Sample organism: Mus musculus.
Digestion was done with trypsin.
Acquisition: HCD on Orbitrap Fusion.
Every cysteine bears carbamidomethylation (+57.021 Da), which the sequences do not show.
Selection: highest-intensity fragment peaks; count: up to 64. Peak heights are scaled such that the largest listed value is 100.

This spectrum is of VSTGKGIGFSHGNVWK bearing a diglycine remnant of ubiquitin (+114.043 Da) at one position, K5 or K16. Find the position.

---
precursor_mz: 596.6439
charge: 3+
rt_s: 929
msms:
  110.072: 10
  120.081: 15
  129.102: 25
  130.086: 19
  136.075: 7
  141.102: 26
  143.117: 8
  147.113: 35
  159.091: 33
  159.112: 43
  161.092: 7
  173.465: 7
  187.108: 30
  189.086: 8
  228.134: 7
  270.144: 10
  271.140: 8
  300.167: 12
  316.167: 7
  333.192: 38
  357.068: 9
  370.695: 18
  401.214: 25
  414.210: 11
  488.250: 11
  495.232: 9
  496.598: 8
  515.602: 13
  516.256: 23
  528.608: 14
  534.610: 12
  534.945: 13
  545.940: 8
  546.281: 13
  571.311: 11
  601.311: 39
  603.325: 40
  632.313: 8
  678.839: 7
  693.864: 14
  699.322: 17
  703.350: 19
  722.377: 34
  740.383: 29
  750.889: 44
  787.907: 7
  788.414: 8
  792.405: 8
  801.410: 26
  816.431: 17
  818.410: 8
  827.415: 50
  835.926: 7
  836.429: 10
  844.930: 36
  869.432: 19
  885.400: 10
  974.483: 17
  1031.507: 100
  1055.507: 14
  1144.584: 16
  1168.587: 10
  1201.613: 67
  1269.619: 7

The modified residue is K5: VSTGK(+114.04)GIGFSHGNVWK. On the basis of y7 at 827.415, y9 at 1031.507 and y11 at 1201.613, the site that fits is K5, not K16.

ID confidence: 0.99
Assigned peaks: y9 at 1031.507 | y11 at 1201.613 | y7 at 827.415 | y13^2+ at 750.889 | a2 at 159.112 | y5 at 603.325 | y11^2+ at 601.311 | y2 at 333.192 | y15^2+ at 844.930 | y1 at 147.113 | y12^2+ at 722.377 | W immonium at 159.091 | b2 at 187.108 | y6 at 740.383 | y14^2+ at 801.410 | y1-18 at 129.102 | internal TGK(+114.04) at 401.214 | y9^2+ at 516.256 | y1-17 at 130.086 | y6^2+ at 370.695 | y8 at 974.483 | y10 at 1144.584 | F immonium at 120.081 | y14^3+ isotope at 534.945 | internal GK(+114.04) at 300.167 | y14^3+ at 534.610 | internal STGK(+114.04) at 488.250 | y7^2+ at 414.210 | H immonium at 110.072 | b3-18 at 270.144 | y15-18^2+ isotope at 836.429 | internal GNV at 271.140 | y14-18^2+ at 792.405 | internal ST at 189.086 | internal ST-28 at 161.092 | b13^2+ at 678.839 | y15-18^2+ at 835.926 | y2-17 at 316.167 | internal GIG at 228.134